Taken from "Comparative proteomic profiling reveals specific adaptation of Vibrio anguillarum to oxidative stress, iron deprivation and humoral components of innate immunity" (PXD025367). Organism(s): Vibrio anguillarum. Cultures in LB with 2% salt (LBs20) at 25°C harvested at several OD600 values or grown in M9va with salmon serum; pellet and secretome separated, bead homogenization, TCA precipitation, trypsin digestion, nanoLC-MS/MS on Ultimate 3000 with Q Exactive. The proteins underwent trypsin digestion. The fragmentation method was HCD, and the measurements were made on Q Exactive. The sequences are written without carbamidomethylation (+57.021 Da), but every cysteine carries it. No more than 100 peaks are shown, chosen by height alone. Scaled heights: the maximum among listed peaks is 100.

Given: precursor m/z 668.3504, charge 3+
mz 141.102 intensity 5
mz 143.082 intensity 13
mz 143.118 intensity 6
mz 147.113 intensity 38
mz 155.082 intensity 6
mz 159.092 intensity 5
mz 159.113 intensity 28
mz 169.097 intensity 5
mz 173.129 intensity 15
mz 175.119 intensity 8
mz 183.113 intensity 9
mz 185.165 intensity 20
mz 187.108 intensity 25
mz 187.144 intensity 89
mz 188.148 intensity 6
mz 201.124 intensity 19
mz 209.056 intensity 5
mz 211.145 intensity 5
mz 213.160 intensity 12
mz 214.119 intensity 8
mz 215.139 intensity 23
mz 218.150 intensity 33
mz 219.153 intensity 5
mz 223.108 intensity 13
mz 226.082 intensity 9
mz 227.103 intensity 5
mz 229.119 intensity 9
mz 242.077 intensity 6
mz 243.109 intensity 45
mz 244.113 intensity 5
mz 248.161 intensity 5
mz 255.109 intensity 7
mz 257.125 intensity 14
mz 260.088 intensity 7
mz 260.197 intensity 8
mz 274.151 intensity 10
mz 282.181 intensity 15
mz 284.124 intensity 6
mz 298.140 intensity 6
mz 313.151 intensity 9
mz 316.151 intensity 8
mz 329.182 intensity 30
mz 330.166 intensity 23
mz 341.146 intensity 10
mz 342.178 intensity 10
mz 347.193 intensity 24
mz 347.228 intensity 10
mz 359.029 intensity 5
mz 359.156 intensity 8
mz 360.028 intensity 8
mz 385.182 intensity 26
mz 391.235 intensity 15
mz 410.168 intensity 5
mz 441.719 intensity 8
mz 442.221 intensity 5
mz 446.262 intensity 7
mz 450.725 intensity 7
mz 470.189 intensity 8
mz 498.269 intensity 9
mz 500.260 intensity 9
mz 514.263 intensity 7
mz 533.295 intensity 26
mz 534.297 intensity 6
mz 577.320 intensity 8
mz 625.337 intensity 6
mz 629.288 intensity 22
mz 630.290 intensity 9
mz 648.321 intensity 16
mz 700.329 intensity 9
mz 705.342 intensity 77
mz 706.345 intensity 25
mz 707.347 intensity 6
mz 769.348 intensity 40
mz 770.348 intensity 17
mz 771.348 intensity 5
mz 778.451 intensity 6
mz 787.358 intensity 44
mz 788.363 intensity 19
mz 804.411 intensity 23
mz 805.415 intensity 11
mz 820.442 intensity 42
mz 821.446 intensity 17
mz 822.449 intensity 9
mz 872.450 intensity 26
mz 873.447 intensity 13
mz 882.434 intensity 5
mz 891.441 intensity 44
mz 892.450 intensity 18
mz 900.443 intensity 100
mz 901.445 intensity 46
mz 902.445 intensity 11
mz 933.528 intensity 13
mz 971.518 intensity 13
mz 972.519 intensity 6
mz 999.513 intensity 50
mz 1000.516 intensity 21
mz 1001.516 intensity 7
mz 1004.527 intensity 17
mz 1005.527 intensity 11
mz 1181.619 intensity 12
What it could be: {"DRIEDASLVLSVGDSVEAK": "firm, 99%"}
Mods: none
Elemental formula: C84H143N23O33
Calculated monoisotopic mass: 2002.0219 Da
Share of listed intensity explained: 68%
From protein: 30S ribosomal protein S1 (rpsA, A0A191W300)
Residues: 486-504
Protein's organism: Vibrio anguillarum
Stretches of unproven order: D1-E4
Ions assigned: 147.113 y1+, 218.150 y2+, 347.193 y3+, 446.262 y4+, 533.295 y5+, 648.321 y6+, 705.342 y7+, 804.411 y8+, 891.441 y9+, 1004.527 y10+, 514.263 b4+, 629.288 b5+, 700.329 b6+, 787.358 b7+, 900.443 b8+, 450.725 b8++, 999.513 b9+, 500.260 b9++, 201.124 y2-NH3+, 329.182 y3-H2O+, 330.166 y3-NH3+, 316.151 y6-NH3++, 255.109 b2-NH3+, 769.348 b7-H2O+, 385.182 b7-H2O++, 882.434 b8-H2O+, 441.719 b8-H2O++, 1181.619 b11-H2O+, 872.450 a8+, 971.518 a9+, 159.113 int(SV-CO), 169.097 int(SV-H2O), 185.165 int(LV-CO), 187.108 int(SV), 213.160 int(LV), 229.119 int(VE), 242.077 int(GDS-H2O), 260.088 int(GDS), 359.156 int(SVGD), 219.153 y2+ 13C, 442.221 b8-H2O++ 13C, 534.297 y5+ 13C, 630.290 b5+ 13C, 706.345 y7+ 13C, 707.347 y7+ 13C2, 770.348 b7-H2O+ 13C, 771.348 b7-H2O+ 13C2, 788.363 b7+ 13C, 805.415 y8+ 13C, 873.447 a8+ 13C, 892.450 y9+ 13C, 901.445 b8+ 13C, 902.445 b8+ 13C2, 972.519 a9+ 13C, 1000.516 b9+ 13C, 1001.516 b9+ 13C2, 1005.527 y10+ 13C